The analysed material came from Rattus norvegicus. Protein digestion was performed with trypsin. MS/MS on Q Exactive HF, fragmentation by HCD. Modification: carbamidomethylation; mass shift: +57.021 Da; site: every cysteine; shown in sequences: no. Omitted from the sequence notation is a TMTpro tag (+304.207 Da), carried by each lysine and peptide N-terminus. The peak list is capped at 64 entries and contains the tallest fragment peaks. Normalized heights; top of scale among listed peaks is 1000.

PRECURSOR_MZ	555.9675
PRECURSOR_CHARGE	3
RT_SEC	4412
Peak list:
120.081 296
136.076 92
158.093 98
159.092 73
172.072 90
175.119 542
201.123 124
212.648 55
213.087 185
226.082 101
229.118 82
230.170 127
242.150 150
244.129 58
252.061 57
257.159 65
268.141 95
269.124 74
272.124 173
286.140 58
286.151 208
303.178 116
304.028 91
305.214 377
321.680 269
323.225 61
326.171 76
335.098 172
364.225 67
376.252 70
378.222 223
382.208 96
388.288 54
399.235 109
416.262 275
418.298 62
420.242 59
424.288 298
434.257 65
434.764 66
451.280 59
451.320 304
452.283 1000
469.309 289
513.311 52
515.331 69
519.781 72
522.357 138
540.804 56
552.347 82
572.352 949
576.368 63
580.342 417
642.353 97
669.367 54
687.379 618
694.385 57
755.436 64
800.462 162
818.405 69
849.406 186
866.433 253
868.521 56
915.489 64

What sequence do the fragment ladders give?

The neutral mass of the precursor (m/z 555.9675, 3+) is 1664.881 Da.

y-ion series, C-terminus onward, starting at 19.018 (water plus a proton):
y1 175.119: +156.101 = R
y2 303.178: +128.059 = Q
y3 416.262: +113.084 = L/I
y4 515.331: +99.069 = V
y5 572.352: +57.021 = G
y6 687.379: +115.027 = D
y7 800.462: +113.083 = L/I
y8 915.489: +115.027 = D
Mass difference, last y ion to MH+: 750.40 = a gap (residues unknown)

Starting from a proton (1.007), the b series reads from the N-terminus:
b1 452.283: +451.276 = F with the terminal +304.21
b2 580.342: +128.059 = Q
b3 694.385: +114.043 = N
b5 866.433: +172.048 = a gap that fits D + G (order open)

The complement of y 915.489 lies 57.02 from b 694.385: G

Assigned peptide FQNGDIDGVLQR, theoretical mass 1664.881 Da. The masses do not tell L from I, so that choice is not read from the ladders.

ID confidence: 0.99
Annotated peaks: imm(F) at 120.081, y1-NH3 at 158.093, int NG at 172.072, y1 at 175.119, int DI-CO at 201.123, int DI at 229.118, int LQ at 242.150, int DGV at 272.124, int GDI at 286.140, y2-NH3 at 286.151, y2 at 303.178, whole tag at 305.214, y3-NH3 at 399.235, y3 at 416.262, a1 at 424.288, b1 at 452.283, y4 at 515.331, a2 at 552.347, y5 at 572.352, b2 at 580.342, y6-H2O at 669.367, y6 at 687.379, b3 at 694.385, y7 at 800.462, b5-NH3 at 849.406, b5 at 866.433, y8 at 915.489